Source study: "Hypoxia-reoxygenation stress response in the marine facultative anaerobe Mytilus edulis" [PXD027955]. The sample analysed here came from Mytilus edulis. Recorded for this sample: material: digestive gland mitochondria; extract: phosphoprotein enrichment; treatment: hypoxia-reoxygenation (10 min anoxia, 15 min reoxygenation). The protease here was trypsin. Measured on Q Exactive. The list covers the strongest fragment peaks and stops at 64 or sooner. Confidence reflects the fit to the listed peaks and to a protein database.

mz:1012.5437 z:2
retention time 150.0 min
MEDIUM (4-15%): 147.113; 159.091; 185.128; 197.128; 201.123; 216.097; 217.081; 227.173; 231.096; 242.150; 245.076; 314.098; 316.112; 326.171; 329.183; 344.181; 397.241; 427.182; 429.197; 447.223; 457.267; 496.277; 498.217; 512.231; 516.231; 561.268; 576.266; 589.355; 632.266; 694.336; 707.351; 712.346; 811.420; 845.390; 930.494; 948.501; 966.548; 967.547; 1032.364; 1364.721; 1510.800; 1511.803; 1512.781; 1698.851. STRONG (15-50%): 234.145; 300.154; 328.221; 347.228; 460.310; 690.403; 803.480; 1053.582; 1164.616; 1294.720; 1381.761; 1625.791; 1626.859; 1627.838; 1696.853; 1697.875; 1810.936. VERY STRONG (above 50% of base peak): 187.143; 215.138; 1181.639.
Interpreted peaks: 147.113 is y1, 185.128 is int. LA, 187.143 is a2, 197.128 is b2-H2O, 201.123 is int. SI, 215.138 is b2, 216.097 is int. QS, 217.081 is int. ES, 227.173 is int. IL, 231.096 is int. TE, 234.145 is y2, 242.150 is int. IQ, 245.076 is int. DE, 300.154 is int. LAD, 316.112 is int. ADE, 326.171 is int. ITE-H2O, 328.221 is b3, 329.183 is int. SIQ, 344.181 is int. ITE, 347.228 is y3, 429.197 is int. LADE, 457.267 is int. ITEL, 460.310 is y4, 496.277 is b5-H2O, 589.355 is y5, 690.403 is y6, 712.346 is b7-H2O, 803.480 is y7, 966.548 is y8, 967.547 is y8 13C, 1053.582 is y9, 1164.616 is y10-NH3, 1181.639 is y10, 1294.720 is y11, 1364.721 is y12-NH3, 1381.761 is y12, 1510.800 is y13, 1511.803 is y13 13C, 1696.853 is y15
First choice: TILADESIQSYITELLSK
Certainty: firm
Lower-ranked matches: none found
Formula: C90H150N20O32; Theoretical neutral mass: 2023.0725 Da; Share of listed intensity explained: 77%; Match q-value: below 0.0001; Protein: Protein odr-4 homolog (MEDL_40987, A0A8S3TBL0); Protein positions: 4-21